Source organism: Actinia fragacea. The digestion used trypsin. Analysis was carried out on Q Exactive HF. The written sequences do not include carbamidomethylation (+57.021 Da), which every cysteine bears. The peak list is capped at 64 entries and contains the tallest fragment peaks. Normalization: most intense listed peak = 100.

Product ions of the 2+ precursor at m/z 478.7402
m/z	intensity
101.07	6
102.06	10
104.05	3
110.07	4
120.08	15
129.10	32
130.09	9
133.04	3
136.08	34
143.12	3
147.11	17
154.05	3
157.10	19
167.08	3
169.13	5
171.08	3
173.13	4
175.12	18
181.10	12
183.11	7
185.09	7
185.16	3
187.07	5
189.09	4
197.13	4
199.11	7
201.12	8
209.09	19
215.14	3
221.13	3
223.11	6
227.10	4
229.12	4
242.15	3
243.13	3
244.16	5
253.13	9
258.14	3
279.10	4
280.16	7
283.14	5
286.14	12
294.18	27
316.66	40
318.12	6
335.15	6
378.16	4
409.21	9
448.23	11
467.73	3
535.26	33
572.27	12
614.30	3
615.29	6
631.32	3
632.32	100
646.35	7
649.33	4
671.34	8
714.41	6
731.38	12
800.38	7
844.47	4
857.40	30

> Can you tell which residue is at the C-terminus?
Lysine, i.e. K.

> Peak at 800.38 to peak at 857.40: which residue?
The separation is 57.02, consistent with glycine (G) at residue mass 57.02.

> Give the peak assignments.
y1+ +K 147.11
y2+ +F 294.18
y3+ +D 409.21
y4+ +Y 572.27
y5+ +V 671.34
y6+ +E 800.38
y7+ +G 857.40
b2+ +VG 157.10
b3+ +E 286.14
y1-NH3+ 130.09
a2+ 129.10
a3+ 258.14
VYD internal 378.16
immonium E 102.06
immonium F 120.08
immonium Y 136.08

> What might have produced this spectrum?
#1 VGEVYDFK (confidence 99%)